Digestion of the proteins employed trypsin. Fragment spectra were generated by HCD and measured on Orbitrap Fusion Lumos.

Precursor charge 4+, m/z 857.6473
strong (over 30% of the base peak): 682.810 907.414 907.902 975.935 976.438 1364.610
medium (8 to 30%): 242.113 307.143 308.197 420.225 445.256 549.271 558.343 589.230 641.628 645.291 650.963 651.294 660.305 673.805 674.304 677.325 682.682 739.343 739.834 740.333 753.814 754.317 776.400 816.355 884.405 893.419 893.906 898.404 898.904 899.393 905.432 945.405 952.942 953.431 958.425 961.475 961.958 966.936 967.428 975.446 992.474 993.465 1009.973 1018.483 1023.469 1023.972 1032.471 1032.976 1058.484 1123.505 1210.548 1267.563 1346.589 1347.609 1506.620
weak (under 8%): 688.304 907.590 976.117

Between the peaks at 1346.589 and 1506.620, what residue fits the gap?
Here the gap is 160.031, a match for cysteine (C) with carbamidomethylation with its residue mass of 160.031.

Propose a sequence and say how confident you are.
ESEKENYLSEHC[Carbamidomethyl]PPLHIPGSMSEVQELC[Carbamidomethyl]K
Estimated confidence: confident
Runners-up: n/a

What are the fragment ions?
307.143,y(2)
420.225,y(3)
549.271,y(4)
677.325,y(5)
776.400,y(6)
905.432,y(7)
992.474,y(8)
1123.505,y(9)
1210.548,y(10)
1267.563,y(11)
1364.610,y(12)
682.810,y(12)(2+)
739.343,y(13)(2+)
961.475,y(17)(2+)
993.465,b(8)
1346.589,b(11)
673.805,b(11)(2+)
1506.620,b(12)
753.814,b(12)(2+)
907.414,b(15)(2+)
975.935,b(16)(2+)
650.963,b(16)(3+)
1032.471,b(17)(2+)
660.305,y(5)-NH3
1347.609,y(12)-NH3
674.304,y(12)-NH3(2+)
1032.976,y(18)-NH3(2+)
975.446,b(8)-H2O
976.438,b(8)-NH3
898.404,b(15)-H2O(2+)
898.904,b(15)-NH3(2+)
966.936,b(16)-H2O(2+)
967.428,b(16)-NH3(2+)
1023.469,b(17)-H2O(2+)
1023.972,b(17)-NH3(2+)
242.113,internal PGS
308.197,internal PPL
445.256,internal PPLH
558.343,internal PPLHI
589.230,internal PGSMSE
651.294,b(16)(3+) 13C
754.317,b(12)(2+) 13C

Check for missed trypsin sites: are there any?
Missed after K4; count 1.

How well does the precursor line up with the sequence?
The calculated value is m/z 857.6455, and the resulting error is +2.1 ppm.

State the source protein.
Troponin I, fast skeletal muscle (Tnni2, P13412), residues 38 to 66.